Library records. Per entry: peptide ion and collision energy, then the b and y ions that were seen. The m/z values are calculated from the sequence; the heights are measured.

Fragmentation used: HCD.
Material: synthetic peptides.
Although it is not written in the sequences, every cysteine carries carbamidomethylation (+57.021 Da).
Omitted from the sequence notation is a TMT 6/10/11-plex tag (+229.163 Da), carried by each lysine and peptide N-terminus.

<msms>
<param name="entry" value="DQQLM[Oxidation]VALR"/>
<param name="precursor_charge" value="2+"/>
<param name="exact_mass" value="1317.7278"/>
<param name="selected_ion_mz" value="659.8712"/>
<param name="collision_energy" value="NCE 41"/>
<mz>175.12 288.20 345.20 359.24 458.31 473.26 601.31 605.34 714.40 861.43 960.50 974.55 1031.54</mz>
<intensity>95 8 54 13 17 36 100 2 62 11 3 1 2</intensity>
<annotation>"y1" "y2" "b1" "y3" "y4" "b2" "b3" "y5" "b4" "b5" "b6" "y8" "b7"</annotation>
</msms>

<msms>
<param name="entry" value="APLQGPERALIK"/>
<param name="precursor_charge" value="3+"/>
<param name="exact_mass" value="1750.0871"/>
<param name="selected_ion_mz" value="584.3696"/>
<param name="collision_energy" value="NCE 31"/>
<mz>301.21 376.28 398.26 415.29 489.36 511.34 528.34 539.81 556.85 575.33 602.44 620.88 631.87 639.40 673.48 677.42 688.42 696.42 725.95 922.52 1112.70</mz>
<intensity>55 30 1 28 19 9 4 22 9 6 14 5 7 20 20 2 10 17 100 10 1</intensity>
<annotation>"b1" "y1" "b2" "y5(2+)" "y2" "b3" "y7(2+)" "b8(2+)" "y8(2+)" "b9(2+)" "y3" "y9(2+)" "b10(2+)" "b4" "y4" "y10(2+)" "b11(2+)" "b5" "y11(2+)" "b7" "y8"</annotation>
</msms>

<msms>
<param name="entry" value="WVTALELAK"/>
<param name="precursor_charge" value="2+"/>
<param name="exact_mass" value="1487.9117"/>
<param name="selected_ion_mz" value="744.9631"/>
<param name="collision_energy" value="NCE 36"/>
<mz>376.28 416.25 447.31 515.32 560.40 616.37 687.40 689.44 800.49 802.52 873.56 929.53 974.61 1042.61 1073.68 1113.65</mz>
<intensity>56 100 47 63 47 41 49 42 38 39 33 60 67 31 52 19</intensity>
<annotation>"y1" "b1" "y2" "b2" "y3" "b3" "b4" "y4" "b5" "y5" "y6" "b6" "y7" "b7" "y8" "b8"</annotation>
</msms>